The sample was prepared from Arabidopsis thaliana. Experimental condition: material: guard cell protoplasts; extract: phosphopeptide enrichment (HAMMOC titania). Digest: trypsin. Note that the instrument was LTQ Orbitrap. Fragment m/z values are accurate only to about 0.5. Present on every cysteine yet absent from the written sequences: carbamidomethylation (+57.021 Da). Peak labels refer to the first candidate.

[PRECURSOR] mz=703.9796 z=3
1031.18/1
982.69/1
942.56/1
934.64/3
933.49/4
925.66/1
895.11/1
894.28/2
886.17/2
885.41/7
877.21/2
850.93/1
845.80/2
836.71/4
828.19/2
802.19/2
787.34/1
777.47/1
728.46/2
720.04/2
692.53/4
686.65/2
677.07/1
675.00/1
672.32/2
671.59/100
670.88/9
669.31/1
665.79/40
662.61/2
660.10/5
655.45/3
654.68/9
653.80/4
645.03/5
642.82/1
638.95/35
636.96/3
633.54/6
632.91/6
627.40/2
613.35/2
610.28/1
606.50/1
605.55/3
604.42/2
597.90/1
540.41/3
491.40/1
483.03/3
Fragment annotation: y11-H3PO4++ = 613.35, y11++ = 662.61, y12-H3PO4++ = 670.88, prec-H3PO4+++ = 671.59, y14-H3PO4++ = 802.19, y15-H3PO4++ = 885.41
Suggested sequence: NKS[+79.9663]FDDEDS[+79.9663]TRKPIAVK
Est. probability: 75%
Other possibilities: NKS[+79.9663]FDDEDST[+79.9663]RKPIAVK (25%)
The peaks do not settle the modification site.